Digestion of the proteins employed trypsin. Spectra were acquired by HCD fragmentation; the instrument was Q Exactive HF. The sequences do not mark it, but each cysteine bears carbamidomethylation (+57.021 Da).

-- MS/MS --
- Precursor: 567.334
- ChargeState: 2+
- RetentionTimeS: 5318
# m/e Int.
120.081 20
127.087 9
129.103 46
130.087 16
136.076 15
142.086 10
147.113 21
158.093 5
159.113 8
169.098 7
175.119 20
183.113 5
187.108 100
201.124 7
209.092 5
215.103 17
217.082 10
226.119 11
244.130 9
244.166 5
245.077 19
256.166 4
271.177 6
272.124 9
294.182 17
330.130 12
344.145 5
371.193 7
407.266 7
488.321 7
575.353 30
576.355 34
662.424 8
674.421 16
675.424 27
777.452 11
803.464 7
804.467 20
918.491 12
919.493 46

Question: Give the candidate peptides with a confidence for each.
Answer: LDKDGVVLFK
Confidence: 99%
Lower-ranked matches: none close

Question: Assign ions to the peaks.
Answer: y1-H2O at 129.103; y1 at 147.113; imm F at 120.081; y2 at 294.182; y1-NH3 at 130.087; y7 at 777.452; y6 at 662.424; y3 at 407.266; y4-H2O at 488.321; a2 at 201.124

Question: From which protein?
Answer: Protein disulfide-isomerase (P4hb, P09103), residues 200 to 209.